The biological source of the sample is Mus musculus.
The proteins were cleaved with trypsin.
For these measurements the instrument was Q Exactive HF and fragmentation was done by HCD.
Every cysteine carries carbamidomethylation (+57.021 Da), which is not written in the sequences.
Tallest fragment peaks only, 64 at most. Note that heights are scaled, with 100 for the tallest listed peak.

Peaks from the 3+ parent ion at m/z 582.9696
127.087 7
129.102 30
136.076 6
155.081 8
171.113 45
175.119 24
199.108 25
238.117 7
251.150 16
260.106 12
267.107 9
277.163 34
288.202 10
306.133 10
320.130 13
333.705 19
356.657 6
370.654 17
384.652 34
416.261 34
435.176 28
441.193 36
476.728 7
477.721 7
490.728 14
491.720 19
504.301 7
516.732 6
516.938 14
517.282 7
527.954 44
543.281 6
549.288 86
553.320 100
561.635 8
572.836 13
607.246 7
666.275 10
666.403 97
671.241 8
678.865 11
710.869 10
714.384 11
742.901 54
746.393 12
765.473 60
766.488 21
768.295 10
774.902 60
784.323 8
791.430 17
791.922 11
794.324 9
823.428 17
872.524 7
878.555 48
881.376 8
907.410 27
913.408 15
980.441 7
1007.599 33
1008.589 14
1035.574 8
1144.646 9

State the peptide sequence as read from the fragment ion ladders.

The precursor's neutral mass is 1745.887 Da, given m/z 582.9696 and charge 3+.

y fragments, read from the C-terminus, starting with one water and one proton (19.018):
y1 175.119: +156.101 = R
y2 288.202: +113.083 = L/I
y3 416.261: +128.059 = Q
y4 553.320: +137.059 = H
y5 666.403: +113.083 = L/I
y6 765.473: +99.070 = V
y7 878.555: +113.082 = L/I
y8 1007.599: +129.044 = E
y9 1144.646: +137.047 = H
End of the y ladder to MH+: 602.25 = an unresolved gap

What the steps support is [602.25]HELVLHQLR; they leave the rest open. I and L are not distinguished.

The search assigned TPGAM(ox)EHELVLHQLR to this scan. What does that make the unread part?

The gap of 602.25 is TPGAM(ox)E, calculated 602.237.
Whole peptide: calculated 1745.888 Da, measured 1745.887.

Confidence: 0.99
Annotated peaks: y1 (175.12), y2 (288.20), y3 (416.26), y4 (553.32), y4(2+) (277.16), y5 (666.40), y5(2+) (333.71), y6 (765.47), y7 (878.56), y8 (1007.60), y8(2+) (504.30), y9 (1144.65), y9(2+) (572.84), y11(2+) (710.87), y12(2+) (746.39), y13(2+) (774.90), y13(3+) (516.94), y14(2+) (823.43), y14(3+) (549.29), b2 (199.11), b7(2+) (370.65), b8(2+) (435.18), b9(2+) (491.72), y13-CH4SO(2+) (742.90), y14-CH4SO(2+) (791.43), b3-H2O (238.12), a2 (171.11), precursor-CH4SO(3+) (561.64), internal PG-CO (127.09), internal PG (155.08), internal LH (251.15), internal EH (267.11)